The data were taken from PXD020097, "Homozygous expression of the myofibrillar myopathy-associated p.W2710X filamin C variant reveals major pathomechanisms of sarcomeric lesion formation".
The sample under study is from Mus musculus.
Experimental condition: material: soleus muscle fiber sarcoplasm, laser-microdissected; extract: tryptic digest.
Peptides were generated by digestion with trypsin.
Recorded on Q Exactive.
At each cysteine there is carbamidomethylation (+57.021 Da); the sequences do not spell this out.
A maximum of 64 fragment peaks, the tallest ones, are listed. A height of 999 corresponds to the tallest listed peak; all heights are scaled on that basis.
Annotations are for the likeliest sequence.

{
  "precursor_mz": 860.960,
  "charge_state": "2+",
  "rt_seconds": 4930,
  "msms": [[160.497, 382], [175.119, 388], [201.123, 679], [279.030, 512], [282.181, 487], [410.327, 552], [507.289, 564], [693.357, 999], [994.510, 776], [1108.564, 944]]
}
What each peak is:
ion	m/z
y(4)	507.289
y(6)	693.357
y(9)	994.510
y(10)	1108.564
b(2)	201.123
b(3)-H2O	282.181
Matches:
#1 LSVEALNSLTGEFK(+27.99)GK (40%)